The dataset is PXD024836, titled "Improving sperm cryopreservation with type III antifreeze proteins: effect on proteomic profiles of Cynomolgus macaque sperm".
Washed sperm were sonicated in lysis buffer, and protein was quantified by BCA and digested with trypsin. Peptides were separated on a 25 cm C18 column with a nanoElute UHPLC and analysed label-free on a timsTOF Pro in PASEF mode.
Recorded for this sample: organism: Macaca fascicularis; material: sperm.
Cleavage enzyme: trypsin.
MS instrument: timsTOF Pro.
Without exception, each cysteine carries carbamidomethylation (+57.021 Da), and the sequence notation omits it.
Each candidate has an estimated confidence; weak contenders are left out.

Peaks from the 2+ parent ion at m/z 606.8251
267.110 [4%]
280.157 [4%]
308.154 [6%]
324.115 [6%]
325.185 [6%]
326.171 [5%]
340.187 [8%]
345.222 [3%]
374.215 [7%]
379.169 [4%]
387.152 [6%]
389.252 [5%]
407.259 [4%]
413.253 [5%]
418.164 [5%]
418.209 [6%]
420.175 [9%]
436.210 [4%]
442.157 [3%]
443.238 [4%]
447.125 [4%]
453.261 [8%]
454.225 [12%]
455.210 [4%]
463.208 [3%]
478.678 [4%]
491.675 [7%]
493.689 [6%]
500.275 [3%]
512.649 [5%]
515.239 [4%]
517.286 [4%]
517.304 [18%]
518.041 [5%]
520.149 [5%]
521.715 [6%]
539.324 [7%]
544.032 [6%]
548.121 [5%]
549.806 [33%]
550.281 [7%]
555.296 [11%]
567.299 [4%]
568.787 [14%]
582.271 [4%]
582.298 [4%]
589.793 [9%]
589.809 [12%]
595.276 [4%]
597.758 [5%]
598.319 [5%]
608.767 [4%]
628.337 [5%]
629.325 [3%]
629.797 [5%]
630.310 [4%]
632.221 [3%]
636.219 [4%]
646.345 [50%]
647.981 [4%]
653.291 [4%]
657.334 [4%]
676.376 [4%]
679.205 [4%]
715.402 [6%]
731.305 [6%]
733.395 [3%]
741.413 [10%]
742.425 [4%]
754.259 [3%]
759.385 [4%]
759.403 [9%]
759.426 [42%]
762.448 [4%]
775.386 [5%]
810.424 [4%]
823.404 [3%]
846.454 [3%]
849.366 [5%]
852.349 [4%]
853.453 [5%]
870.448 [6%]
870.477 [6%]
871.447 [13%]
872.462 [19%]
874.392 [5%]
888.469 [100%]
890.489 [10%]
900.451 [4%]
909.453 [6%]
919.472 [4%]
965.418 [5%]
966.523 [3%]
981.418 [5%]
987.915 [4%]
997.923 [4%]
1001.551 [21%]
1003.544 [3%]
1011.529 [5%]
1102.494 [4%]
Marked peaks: 308.15 is b3-NH3 | 325.19 is b3 | 436.21 is b4-H2O | 454.23 is b4 | 500.28 is y4-NH3 | 517.30 is y4 | 549.81 is y9++ | 550.28 is b5-NH3 | 598.32 is prec-NH3++ | 628.34 is y5-H2O | 629.33 is y5-NH3 | 646.35 is y5 | 741.41 is y6-H2O | 759.43 is y6 | 871.45 is y7-NH3 | 888.47 is y7 | 1001.55 is y8
Candidate: NPLELEQTIR
Match confidence: secure, 99%
Modified residues: none | Chemical formula: C52H89N15O18 | Backbone bonds with an ion: 6 of 9 | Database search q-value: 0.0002 | Observed mass: 1211.636 Da | Cleavage: one end was not made by the enzyme | Order not fixed by the main ion series: Q7-R10